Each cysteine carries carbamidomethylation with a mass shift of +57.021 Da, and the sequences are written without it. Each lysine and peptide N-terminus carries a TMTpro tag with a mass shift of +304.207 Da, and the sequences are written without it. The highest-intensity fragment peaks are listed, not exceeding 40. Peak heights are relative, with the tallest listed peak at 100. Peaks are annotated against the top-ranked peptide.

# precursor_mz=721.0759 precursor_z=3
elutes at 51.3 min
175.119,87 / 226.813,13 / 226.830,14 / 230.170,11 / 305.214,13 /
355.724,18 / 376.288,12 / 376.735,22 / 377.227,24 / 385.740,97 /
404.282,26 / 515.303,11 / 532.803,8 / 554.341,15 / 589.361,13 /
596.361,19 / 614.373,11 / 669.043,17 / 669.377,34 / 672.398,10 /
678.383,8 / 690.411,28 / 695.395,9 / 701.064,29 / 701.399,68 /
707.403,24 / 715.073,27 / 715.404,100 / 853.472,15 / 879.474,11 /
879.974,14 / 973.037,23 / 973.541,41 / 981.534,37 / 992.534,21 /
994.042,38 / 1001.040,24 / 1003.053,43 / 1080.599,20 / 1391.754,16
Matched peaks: y_1 (175.12); intact tag (305.21); a_1 (376.29); y_6-H2O++ (376.74); y_6-NH3++ (377.23); y_6++ (385.74); b_1 (404.28); y_4 (515.30); y_9-NH3++ (532.80); b_4 (589.36); b_5-H2O (672.40); b_5 (690.41); prec-H2O+++ (715.07); prec-NH3+++ (715.40); b_6 (853.47); y_16++ (879.47); y_16++ 13C (879.97); b_7 (981.53); b_8 (1080.60); b_11 (1391.75)
Potential peptides: {"VGGATYQVPVDVRPSRR": 0.99}
Modifications: only the fixed ones
Elemental formula: C88[13C]7H158N28[15N]2O27
Theoretical neutral mass: 2160.2088 Da
Mass error: -1.4 ppm
Cleavages seen: 9 of 16
Source protein: Small ribosomal subunit protein uS7 (rpsG, Q6MJ12)
Residues: 81-97
Order not shown by the fragments: G2-A4, P9-D11, V12-R13, P14-R16

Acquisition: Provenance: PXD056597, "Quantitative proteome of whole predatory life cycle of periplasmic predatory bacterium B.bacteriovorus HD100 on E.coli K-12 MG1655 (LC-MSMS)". The material is from Bdellovibrio bacteriovorus HD100. Protease: trypsin. MS used: Orbitrap Fusion Lumos.